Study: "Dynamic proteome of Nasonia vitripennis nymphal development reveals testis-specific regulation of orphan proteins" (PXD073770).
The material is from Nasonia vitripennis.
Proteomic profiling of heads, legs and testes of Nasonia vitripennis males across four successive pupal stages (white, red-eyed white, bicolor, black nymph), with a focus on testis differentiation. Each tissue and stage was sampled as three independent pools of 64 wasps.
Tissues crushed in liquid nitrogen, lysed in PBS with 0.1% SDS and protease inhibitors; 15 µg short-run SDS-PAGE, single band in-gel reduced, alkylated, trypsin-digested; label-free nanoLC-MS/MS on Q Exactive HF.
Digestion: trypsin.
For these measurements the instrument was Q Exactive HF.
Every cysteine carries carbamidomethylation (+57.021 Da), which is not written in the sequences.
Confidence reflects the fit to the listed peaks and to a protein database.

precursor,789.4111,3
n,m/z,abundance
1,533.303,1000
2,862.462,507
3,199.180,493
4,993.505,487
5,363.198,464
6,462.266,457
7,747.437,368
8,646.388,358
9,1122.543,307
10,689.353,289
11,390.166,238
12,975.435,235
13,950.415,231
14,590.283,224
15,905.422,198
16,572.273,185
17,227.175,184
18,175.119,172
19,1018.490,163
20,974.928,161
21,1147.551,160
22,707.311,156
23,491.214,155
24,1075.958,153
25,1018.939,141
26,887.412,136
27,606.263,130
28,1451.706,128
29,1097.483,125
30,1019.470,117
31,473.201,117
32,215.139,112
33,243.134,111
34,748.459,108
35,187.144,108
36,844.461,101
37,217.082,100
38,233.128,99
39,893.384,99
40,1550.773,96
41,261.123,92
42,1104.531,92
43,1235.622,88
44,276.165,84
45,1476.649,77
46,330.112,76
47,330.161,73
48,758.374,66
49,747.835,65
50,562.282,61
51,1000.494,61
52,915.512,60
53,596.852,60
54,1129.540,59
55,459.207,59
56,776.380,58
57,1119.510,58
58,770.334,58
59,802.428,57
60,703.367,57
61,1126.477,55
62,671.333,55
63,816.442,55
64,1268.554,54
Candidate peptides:
  LIPYETVVSELEMDTIAVSTR (prob. 99%)
Modified residues: none
Formula: C104H172N24O36S
Calculated mass: 2365.2087 Da
Mass error: +1.2 ppm
Matched intensity: 66%
Protein: Presequence protease, mitochondrial (100120144, A0A7M7G4T9)
Position in protein: 603-623
Taxon: Nasonia vitripennis
Neutral mass: 2365.211 Da
Residues whose order the peaks leave open: P3-V7, S9-E10
Ions assigned:
* 175.12 = y1
* 276.17 = y2
* 363.20 = y3
* 462.27 = y4
* 533.30 = y5
* 646.39 = y6
* 747.44 = y7
* 862.46 = y8
* 993.51 = y9
* 1122.54 = y10
* 1235.62 = y11
* 1451.71 = y13
* 1550.77 = y14
* 227.18 = b2
* 816.44 = b7
* 915.51 = b8
* 844.46 = y8-18
* 1104.53 = y10-18
* 199.18 = a2
* 187.14 = TI-28 internal
* 215.14 = TI internal
* 217.08 = SE internal
* 233.13 = PY-28 internal
* 243.13 = EL internal
* 261.12 = PY internal
* 390.17 = PYE internal
* 459.21 = SELE internal
* 491.21 = PYET internal
* 590.28 = PYETV internal
* 689.35 = PYETVV internal